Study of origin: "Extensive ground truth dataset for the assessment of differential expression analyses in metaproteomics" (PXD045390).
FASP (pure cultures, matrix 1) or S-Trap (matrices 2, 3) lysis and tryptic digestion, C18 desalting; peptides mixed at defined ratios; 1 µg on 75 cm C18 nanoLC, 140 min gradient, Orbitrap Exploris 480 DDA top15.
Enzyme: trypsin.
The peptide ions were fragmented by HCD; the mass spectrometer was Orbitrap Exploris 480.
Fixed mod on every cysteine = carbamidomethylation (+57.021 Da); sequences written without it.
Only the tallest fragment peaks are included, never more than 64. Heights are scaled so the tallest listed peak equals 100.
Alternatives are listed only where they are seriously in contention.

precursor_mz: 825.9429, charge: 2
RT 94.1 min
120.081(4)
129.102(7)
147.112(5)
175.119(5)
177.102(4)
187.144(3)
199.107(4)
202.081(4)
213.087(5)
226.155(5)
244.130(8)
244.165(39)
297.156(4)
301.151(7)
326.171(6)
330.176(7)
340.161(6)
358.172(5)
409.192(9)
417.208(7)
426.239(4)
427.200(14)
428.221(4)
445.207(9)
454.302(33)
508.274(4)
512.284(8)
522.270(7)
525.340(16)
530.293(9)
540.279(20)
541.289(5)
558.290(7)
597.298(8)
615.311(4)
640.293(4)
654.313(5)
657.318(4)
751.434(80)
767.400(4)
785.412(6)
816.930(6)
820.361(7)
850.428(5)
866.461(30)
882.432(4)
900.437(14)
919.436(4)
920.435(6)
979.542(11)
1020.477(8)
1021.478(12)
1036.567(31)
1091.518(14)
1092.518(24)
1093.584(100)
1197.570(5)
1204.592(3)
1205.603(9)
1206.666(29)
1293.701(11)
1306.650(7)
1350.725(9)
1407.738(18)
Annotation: y1 147.112 | y2 244.165 | y4 454.302 | y5 525.340 | y7 751.434 | y8 866.461 | y9 979.542 | y10 1036.567 | y11 1093.584 | y12 1206.666 | y13 1293.701 | y14 1350.725 | b3 244.130 | b4 301.151 | b5 358.172 | b6 445.207 | b7 558.290 | b8 615.311 | b10 785.412 | b11 900.437 | b14 1197.570 | y1-H2O 129.102 | y2-H2O 226.155 | b5-H2O 340.161 | b6-H2O 427.200 | b7-H2O 540.279 | b8-H2O 597.298 | b9-H2O 654.313 | b10-H2O 767.400 | b11-H2O 882.432 | a5 330.176 | a6 417.208 | a7 530.293 | precursor-H2O++ 816.930 | internal GGS 202.081 | internal DP 213.087 | internal LDP 326.171 | internal PEAPL 508.274
First choice: SGVGGSLGGLDPEAPLPK
How sure: confident
Runners-up: nothing close
Modifications: none | Neutral mass: 1649.871 Da | Residues whose order the peaks leave open: S1-V3, P12-E13, P15-L16